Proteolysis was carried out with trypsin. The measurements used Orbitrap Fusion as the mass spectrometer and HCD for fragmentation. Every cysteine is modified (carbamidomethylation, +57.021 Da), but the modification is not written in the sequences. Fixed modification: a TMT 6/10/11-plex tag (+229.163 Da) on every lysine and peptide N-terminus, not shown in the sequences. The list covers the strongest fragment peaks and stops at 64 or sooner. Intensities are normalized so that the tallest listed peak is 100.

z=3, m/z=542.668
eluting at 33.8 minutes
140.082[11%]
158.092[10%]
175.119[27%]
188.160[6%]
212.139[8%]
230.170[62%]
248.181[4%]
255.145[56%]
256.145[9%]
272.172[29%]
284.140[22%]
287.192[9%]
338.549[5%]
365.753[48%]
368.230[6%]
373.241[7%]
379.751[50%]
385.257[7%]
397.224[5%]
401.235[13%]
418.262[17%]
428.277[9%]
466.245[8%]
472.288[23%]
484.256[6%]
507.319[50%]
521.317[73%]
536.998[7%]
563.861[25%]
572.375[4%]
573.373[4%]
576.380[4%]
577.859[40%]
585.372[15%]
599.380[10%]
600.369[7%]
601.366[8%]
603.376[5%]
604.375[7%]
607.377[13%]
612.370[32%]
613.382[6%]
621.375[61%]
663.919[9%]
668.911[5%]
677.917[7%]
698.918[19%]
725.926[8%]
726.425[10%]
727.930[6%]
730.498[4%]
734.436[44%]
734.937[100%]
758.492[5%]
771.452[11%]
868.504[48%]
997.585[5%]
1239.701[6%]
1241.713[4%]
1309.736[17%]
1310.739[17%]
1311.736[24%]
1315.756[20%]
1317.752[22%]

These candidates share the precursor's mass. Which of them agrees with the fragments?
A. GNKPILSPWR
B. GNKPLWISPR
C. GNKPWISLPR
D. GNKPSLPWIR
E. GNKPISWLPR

It's C: GNKPWISLPR.

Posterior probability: 0.99
Assigned peaks: 521.317 -> b_5++ | 230.170 -> intact tag | 621.375 -> b_7++ | 255.145 -> y_2-NH3 | 379.751 -> b_3++ | 868.504 -> y_7 | 577.859 -> b_6++ | 612.370 -> b_7-H2O++ | 272.172 -> y_2 | 175.119 -> y_1 | 472.288 -> y_4 | 284.140 -> int(PW) | 585.372 -> y_5 | 401.235 -> b_2 | 771.452 -> y_6 | 158.092 -> y_1-NH3 | 256.145 -> int(PW-CO) | 287.192 -> b_1 | 428.277 -> b_4++ | 385.257 -> y_3 | 373.241 -> a_2 | 536.998 -> prec-NH3+++ | 604.375 -> y_8-H2O++ | 677.917 -> b_8++ | 484.256 -> int(PWIS) | 613.382 -> y_8++ | 368.230 -> y_3-NH3 | 397.224 -> int(PWI) | 758.492 -> b_3 | 668.911 -> b_8-H2O++ | 730.498 -> a_3